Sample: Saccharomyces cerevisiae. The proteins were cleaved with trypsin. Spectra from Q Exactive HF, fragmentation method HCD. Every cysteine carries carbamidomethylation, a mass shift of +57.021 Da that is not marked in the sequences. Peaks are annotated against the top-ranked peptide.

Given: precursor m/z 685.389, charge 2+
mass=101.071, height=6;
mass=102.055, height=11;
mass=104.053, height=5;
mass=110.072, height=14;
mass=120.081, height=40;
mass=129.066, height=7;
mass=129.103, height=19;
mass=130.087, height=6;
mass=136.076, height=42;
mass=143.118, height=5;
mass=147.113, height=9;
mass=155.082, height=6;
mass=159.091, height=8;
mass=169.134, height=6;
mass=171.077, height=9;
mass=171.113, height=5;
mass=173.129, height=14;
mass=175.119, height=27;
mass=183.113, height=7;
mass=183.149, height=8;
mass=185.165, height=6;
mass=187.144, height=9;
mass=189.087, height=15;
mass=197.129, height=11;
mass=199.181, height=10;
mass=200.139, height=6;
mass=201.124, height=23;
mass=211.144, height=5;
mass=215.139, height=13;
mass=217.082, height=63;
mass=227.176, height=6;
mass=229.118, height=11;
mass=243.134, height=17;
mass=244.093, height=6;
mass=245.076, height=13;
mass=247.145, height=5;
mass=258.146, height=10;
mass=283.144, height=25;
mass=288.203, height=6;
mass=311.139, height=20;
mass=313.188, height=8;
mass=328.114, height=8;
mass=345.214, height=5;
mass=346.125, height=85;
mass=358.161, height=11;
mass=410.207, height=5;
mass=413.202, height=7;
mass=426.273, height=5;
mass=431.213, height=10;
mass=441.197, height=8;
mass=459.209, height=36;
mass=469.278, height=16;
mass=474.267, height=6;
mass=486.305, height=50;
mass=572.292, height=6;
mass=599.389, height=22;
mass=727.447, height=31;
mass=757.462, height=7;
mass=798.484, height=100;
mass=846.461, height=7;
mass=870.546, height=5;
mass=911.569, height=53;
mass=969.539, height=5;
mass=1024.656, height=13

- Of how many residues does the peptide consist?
  Length: 12 residues.

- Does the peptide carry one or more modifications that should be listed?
  No.

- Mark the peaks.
  y1 +R	175.119
y2 +L	288.203
y4 +PT	486.305
y5 +I	599.389
y6 +Q	727.447
y7 +A	798.484
y8 +I	911.569
y9 +L	1024.656
b2 +TD	217.082
b3 +E	346.125
b4 +L	459.209
b5 +I	572.292
y4-17	469.278
b3-18	328.114
b4-18	441.197
a2	189.087
a4	431.213
internal IP-28	183.149
internal TL-28	187.144
internal TL-18	197.129
internal LI-28	199.181
internal IP	211.144
internal TL	215.139
internal LI	227.176
internal EL	243.134
internal DE	245.076
internal IAQ	313.188
internal DEL	358.161
internal LIAQ	426.273
Imm-Q	101.071
Imm-E	102.055

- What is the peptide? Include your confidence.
  TDELIAQIPTLR - confident